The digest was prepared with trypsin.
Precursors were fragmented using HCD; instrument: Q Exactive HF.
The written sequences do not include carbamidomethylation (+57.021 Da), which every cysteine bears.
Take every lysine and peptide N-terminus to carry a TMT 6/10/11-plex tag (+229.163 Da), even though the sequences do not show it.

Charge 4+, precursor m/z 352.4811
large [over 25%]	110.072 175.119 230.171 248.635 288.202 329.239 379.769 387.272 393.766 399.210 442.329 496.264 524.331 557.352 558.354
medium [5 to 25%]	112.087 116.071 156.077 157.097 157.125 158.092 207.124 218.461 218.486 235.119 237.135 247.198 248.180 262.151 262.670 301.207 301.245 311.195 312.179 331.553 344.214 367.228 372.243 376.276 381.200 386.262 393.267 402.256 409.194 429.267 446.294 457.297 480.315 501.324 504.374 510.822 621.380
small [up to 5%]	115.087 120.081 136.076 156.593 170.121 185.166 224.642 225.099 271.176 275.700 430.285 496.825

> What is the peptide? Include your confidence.
AAGKPHVLR
Posterior probability: 99%

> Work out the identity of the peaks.
110.072 -> imm(H) | 112.087 -> imm(R-17) | 158.092 -> y1-17 | 175.119 -> y1 | 230.171 -> whole tag | 262.670 -> y4^2+ | 271.176 -> y2-17 | 288.202 -> y2 | 301.207 -> b1 | 311.195 -> y5^2+ | 372.243 -> b2 | 387.272 -> y3 | 393.766 -> b4^2+ | 429.267 -> b3 | 510.822 -> b6^2+ | 524.331 -> y4 | 621.380 -> y5

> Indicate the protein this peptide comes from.
FA core complex associated protein 100 (Faap100, A0A8I5ZNL4), residues 53 to 61; number of other genes with the same peptide: 1.

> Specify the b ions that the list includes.
b1, b2, b3, b4 and b6.

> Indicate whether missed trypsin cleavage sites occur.
No site was missed.

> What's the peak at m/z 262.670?
m/z 262.670 = y4^2+; the last 4 residues (HVLR), charge 2+.